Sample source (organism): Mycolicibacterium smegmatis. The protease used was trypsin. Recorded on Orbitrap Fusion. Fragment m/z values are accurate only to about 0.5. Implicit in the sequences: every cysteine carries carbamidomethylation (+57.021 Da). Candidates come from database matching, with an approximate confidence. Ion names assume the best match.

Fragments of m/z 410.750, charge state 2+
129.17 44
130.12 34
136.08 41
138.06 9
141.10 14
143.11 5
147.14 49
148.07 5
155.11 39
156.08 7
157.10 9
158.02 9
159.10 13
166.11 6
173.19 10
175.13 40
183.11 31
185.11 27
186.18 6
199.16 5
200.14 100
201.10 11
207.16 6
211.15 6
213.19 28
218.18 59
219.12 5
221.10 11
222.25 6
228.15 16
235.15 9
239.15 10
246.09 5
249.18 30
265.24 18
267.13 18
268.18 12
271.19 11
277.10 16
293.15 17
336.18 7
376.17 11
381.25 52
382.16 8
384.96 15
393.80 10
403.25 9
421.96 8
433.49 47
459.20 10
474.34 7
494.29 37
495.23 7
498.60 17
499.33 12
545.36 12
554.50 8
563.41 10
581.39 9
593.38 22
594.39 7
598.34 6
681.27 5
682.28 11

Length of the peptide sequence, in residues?
7 residues in total.

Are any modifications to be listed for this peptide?
No, nothing to report.

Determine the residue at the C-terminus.
Lysine, symbol K.

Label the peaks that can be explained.
y1 +K = 147.14, y2 +A = 218.18, y3 +Y = 381.25, y4 +L = 494.29, y5 +V = 593.38, b2 +NL = 228.15, y1-H2O = 129.17, b2-NH3 = 211.15, a2 = 200.14, imm(Y) = 136.08, y3 iso1 = 382.16, y4 iso1 = 495.23, y5 iso1 = 594.39

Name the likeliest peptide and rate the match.
NLVLYAK
Certainty: 99%

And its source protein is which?
LysM domain protein (MSMEI_3575, I7FMU4), residues 93 to 99.

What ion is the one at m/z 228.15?
The ion b2 gives the peak at m/z 228.15; it corresponds to the first 2 residues (NL), charge 1+.

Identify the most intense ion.
m/z 200.14 is labelled a2, which refers to the first 2 residues (NL), charge 1+, minus CO.